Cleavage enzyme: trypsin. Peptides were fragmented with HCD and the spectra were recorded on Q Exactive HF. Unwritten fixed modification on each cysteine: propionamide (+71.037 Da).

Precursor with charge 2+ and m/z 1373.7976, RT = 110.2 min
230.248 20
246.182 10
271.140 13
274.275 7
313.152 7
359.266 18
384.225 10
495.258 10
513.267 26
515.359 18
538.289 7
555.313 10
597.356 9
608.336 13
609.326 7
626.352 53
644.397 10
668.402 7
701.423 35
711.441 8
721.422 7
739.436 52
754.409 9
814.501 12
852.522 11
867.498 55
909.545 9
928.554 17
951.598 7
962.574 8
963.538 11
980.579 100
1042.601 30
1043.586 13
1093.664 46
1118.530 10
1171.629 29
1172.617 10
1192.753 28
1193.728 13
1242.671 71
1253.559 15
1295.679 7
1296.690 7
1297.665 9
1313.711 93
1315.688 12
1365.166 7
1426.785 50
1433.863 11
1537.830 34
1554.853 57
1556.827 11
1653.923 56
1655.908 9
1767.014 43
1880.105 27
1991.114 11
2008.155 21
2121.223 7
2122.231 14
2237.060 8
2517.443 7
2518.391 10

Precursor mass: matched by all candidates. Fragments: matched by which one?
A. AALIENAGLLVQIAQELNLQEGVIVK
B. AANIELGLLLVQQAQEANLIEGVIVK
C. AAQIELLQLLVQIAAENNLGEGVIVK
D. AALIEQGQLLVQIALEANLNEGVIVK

The answer is C, AAQIELLQLLVQIAAENNLGEGVIVK.

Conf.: confident
Peak assignments: y2 = 246.182, b3 = 271.140, y3 = 359.266, b4 = 384.225, b5-H2O = 495.258, b5 = 513.267, y5 = 515.359, b6-H2O = 608.336, b6-NH3 = 609.326, b6 = 626.352, y6 = 644.397, y7 = 701.423, a7 = 711.441, b7-H2O = 721.422, b7 = 739.436, y8 = 814.501, b8 = 867.498, y9 = 928.554, b9-H2O = 962.574, b9-NH3 = 963.538, b9 = 980.579, y10 = 1042.601, b10 = 1093.664, y11 = 1171.629, y12 = 1242.671, y13-H2O = 1295.679, y13-NH3 = 1296.690, y13 = 1313.711, y14 = 1426.785, b13 = 1433.863, y15-NH3 = 1537.830, y15 = 1554.853, y16 = 1653.923, y17 = 1767.014, y18 = 1880.105, y19-NH3 = 1991.114, y19 = 2008.155, y20 = 2121.223, y20 iso1 = 2122.231